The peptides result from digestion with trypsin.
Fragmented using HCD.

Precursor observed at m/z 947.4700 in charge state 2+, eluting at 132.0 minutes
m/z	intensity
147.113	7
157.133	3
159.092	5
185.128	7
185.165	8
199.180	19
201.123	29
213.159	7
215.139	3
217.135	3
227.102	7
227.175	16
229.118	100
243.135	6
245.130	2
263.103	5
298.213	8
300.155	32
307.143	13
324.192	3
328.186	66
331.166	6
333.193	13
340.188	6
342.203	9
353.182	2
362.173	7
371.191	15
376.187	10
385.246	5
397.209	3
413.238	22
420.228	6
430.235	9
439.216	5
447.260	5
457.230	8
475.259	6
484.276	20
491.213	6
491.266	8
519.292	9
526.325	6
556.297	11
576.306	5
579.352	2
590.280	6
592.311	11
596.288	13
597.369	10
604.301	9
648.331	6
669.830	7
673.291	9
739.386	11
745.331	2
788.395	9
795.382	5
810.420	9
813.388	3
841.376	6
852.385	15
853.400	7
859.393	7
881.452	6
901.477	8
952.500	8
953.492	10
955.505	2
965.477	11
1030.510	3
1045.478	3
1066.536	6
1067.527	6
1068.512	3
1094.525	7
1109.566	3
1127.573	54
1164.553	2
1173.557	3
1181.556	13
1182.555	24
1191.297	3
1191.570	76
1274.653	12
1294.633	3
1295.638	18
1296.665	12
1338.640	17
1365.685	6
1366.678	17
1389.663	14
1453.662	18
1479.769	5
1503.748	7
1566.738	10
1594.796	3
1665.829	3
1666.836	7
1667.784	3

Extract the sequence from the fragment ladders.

Precursor record: m/z 947.4700 | charge 2+ | neutral mass 1892.925 Da.

y ladder from the C-terminus, baseline water + proton = 19.018:
y1 147.113: +128.095 = K
y2 333.193: +186.080 = W
y? 519.292: +186.099 = a gap that may be W, or S + V (this step gives no order)
y? 648.331: +129.039 = E
y? 852.385: +204.054 = a gap that may be G + M(+15.99) (this step gives no order)
y? 965.477: +113.092 = L/I
y? 1094.525: +129.048 = E
y? 1191.570: +97.045 = P
y? 1338.640: +147.070 = F
y? 1453.662: +115.022 = D
y? 1566.738: +113.076 = L/I
From the end of the y ladder to the whole peptide (MH+): 327.19 = a stretch that the mass alone does not identify

Beginning at a proton (1.007), read the b ions from the N-terminus:
b2 229.118: +228.111 = a gap that may be D + L/I, or E + V, or M + P (this step gives no order)
b3 328.186: +99.068 = V
b5 556.297: +228.111 = a gap that may be D + L/I, or E + V, or M + P (this step gives no order)

Putting the steps together: [228.111 Da]VLDFPEL[204.054 Da]E[186.099 Da]WK. This is not a full sequence. L = Leu or Ile.

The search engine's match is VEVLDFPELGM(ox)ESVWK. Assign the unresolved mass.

Gap 228.111 -> VE (228.111)
Gap 204.054 -> GM(ox) (204.057)
Gap 186.099 -> SV (186.100)
Whole peptide: calculated 1892.923 Da, measured 1892.925.

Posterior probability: 99%
Fragment matches:
y1	147.113
immonium W	159.092
a2	201.123
b2	229.118
int. ELG	300.155
int. EVL-H2O	324.192
b3	328.186
y2	333.193
int. PEL	340.188
int. EVL	342.203
int. LDF	376.187
int. PELG	397.209
int. EVLD	457.230
y4	519.292
b5	556.297
y10++	596.288
y5	648.331
y11++	669.830
y7-CH4SO	788.395
y7	852.385
y8-CH4SO	901.477
y8	965.477
y9	1094.525
y10-CH4SO	1127.573
y10-H2O	1173.557
y10	1191.570
y11	1338.640
y12-CH4SO	1389.663
y12	1453.662
y13	1566.738
y14	1665.829
Probable second peptide in the scan: ILADLAINDAAAFTALC(cam)K [z=2] - b2 227.175, b3 298.213, y2 307.143, b4 413.238, y3 420.228, y4 491.266, b5 526.325, y5 592.311, y7 810.420, y8 881.452, y11 1181.556, y13 1365.685